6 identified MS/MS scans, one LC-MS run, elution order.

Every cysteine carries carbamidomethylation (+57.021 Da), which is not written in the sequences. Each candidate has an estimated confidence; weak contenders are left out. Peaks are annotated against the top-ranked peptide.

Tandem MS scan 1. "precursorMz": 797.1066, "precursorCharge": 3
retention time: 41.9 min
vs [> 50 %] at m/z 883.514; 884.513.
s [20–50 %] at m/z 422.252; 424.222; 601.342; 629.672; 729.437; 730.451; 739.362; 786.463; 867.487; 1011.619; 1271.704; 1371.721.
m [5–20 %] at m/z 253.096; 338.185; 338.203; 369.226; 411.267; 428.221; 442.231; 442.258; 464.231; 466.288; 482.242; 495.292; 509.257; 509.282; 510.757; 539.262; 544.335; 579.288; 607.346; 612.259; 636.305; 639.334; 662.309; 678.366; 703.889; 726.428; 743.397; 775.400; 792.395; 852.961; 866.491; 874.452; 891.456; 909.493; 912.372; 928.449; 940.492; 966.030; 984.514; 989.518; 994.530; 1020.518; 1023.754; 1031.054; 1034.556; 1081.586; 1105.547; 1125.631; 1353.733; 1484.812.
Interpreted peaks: y6 (601.342), y7 +K (729.437), y8 +G (786.463), y9 +P (883.514), y9^2 (442.258), y10 +K (1011.619), y12 +EM (1271.704), y14 +NV (1484.812), y21^2 (1081.586), y9-17 (866.491), y11-17 (1125.631), y13-17 (1353.733), internal TVH (338.185), internal PVGST (442.231)
Putative IDs:
#1 NIPVGSTVHNVEMKPGKGGQLAR (confidence 0.90)
Mods: none
Mass error: +11.9 ppm
Intensity explained: 29%
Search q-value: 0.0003
Stretches of unproven order: N1-I2, P3-H9, N10-V11, E12-M13, G18-R23

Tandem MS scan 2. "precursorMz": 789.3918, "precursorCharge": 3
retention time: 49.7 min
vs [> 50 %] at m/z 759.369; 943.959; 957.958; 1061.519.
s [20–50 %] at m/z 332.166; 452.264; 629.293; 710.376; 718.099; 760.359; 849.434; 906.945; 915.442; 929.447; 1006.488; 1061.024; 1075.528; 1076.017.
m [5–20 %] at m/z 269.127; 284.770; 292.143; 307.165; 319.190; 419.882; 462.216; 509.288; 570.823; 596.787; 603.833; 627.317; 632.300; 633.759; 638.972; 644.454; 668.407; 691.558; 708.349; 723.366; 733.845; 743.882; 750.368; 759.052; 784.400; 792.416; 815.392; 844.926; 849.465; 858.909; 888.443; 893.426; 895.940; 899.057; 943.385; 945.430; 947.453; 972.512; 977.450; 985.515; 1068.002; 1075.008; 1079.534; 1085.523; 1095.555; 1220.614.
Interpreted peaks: y4 (452.264), y5 +G (509.288), y7 +PW (792.416), y8 +G (849.434), b3 +SIM (332.166), b8 (972.512), b13^2 (759.369), b16^2 +GPW (929.447), b17^2 +G (957.958), b18^2 +P (1006.488), b19^2 +H (1075.008), y9-17 (947.453), y16-17^2 (888.443), b13-18^2 (750.368), internal GPH (292.143)
Putative IDs:
#1 SIMIEIREGRGCDGPWGPHAK (confidence 0.90)
Mods: only the fixed ones
Mass error: +4.9 ppm
Intensity explained: 32%
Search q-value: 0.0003
Stretches of unproven order: S1-M3, I4-E8, G9-D13, P15-W16, A20-K21

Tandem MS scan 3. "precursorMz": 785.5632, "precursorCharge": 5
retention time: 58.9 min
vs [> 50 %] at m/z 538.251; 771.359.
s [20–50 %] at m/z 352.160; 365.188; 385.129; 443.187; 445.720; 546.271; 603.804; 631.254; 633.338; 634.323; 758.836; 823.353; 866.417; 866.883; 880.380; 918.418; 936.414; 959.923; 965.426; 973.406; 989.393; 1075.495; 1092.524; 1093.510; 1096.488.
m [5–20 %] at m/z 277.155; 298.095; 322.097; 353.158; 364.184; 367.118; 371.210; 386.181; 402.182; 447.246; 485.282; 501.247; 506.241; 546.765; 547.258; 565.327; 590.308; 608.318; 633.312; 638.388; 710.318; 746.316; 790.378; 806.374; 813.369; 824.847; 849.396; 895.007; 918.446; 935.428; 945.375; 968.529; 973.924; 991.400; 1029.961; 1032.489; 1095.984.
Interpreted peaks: y7 (866.417), y9 +PE (1092.524), y9^2 (546.765), b4 (353.158), b7 +RFD (771.359), b7^2 (386.181), b8 +F (918.418), b13^2 (758.836), b14^2 +E (823.353), b15^2 +N (880.380), b16^2 +W (973.406), b17^2 +L (1029.961), y5-17 (633.312), y7-17 (849.396), y9-17 (1075.495), y9-17^2 (538.251), internal CHS-18 (367.118), internal CHS (385.129), internal HSLY (501.247), internal SRFD (506.241)
Putative IDs:
#1 GAHSRFDFPDRDDENWLCHSLYLPESESMTRR (confidence 0.90)
Mods: only the fixed ones
Mass error: +6.5 ppm
Intensity explained: 39%
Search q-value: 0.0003
Stretches of unproven order: G1-S4, R5-D7, P9-D13, C18-L23, P24-E25, S26-R32

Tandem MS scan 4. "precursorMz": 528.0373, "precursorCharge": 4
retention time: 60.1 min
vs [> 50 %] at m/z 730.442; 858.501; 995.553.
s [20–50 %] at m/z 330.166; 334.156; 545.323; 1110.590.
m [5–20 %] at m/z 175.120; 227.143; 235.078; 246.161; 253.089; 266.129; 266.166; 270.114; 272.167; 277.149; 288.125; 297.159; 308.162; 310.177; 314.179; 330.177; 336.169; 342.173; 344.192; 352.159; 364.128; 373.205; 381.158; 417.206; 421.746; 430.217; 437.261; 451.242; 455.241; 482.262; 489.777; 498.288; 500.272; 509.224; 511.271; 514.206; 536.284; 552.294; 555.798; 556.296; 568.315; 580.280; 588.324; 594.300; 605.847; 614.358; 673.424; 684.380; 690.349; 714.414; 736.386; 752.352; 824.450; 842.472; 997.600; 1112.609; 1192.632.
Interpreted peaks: y1 +R (175.120), y2 +A (246.161), y4 +WL (545.323), y5 +K (673.424), y6 +G (730.442), y7 +Q (858.501), y8 +H (995.553), y8^2 (498.288), y9 +D (1110.590), y9^2 (555.798), b13^2 (690.349), y10-17 (1192.632), internal TID (330.166), internal DHQ (381.158), internal HQGK (451.242), y9^2 iso1 (556.296)
Putative IDs:
#1 ASLGETIDIVDHQGKWLAR (confidence 0.90)
Mods: none
Mass error: +8.8 ppm
Intensity explained: 44%
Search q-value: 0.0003
Stretches of unproven order: A1-V10, W16-L17

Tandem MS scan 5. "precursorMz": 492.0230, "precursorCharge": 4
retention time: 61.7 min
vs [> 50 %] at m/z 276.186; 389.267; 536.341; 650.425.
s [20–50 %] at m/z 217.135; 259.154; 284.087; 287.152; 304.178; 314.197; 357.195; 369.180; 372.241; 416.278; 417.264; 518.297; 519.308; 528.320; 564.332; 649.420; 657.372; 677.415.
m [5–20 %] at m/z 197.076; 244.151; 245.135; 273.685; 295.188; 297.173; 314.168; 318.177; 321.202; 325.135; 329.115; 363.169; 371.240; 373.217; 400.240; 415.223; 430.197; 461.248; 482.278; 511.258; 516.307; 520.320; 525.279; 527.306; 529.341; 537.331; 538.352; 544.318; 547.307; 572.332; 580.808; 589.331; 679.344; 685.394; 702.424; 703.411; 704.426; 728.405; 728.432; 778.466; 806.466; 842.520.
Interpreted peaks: y6^2 (373.217), b2 +RF (304.178), b3 +I (417.264), b4 +F (564.332), b5 +L (677.415), b6 +E (806.466), y2-17 (314.197), y4-17 (528.320), y5-17 (657.372), y6-17 (728.405), b2-17 (287.152), b3-17 (400.240), b4-17 (547.307), a2 (276.186), a3 (389.267), a4 (536.341), a5 (649.420), a6 (778.466), internal ITR (371.240), internal AEIT (415.223)
Putative IDs:
#1 RFIFLEEGDIAEITRR (confidence 0.90)
Mods: none
Mass error: +7.6 ppm
Intensity explained: 49%
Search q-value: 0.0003
Stretches of unproven order: R1-F2, E7-I10, A11-R16

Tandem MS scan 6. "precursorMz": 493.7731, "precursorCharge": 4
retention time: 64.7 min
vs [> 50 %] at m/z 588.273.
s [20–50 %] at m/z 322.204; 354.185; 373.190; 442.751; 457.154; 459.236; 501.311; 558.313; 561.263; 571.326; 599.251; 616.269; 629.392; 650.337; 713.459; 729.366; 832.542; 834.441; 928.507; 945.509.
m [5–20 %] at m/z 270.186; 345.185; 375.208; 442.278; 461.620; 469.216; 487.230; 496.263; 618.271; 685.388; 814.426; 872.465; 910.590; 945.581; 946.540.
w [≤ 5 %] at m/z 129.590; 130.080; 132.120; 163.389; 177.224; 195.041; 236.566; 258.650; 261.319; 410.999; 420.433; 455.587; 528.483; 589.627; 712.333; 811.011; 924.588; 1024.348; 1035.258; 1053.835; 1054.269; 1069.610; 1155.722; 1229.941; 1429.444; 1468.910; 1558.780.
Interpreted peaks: y4 (442.278), y5 +E (571.326), y8 +LFN (945.509), b3 +TRD (373.190), b4 +N (487.230), b5 +E (616.269), b6 +I (729.366), y7-18 (814.426), y8-17 (928.507), b4-18 (469.216), b5-17 (599.251), b6-17 (712.333), a3 (345.185), a4 (459.236), internal LFN (375.208)
Putative IDs:
#1 TRDNEIVAKLFNELGPR (confidence 0.90)
Mods: none
Mass error: +4.8 ppm
Intensity explained: 32%
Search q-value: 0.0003
Stretches of unproven order: T1-D3, V7-K9, L10-N12, L14-R17

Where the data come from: Protease: trypsin.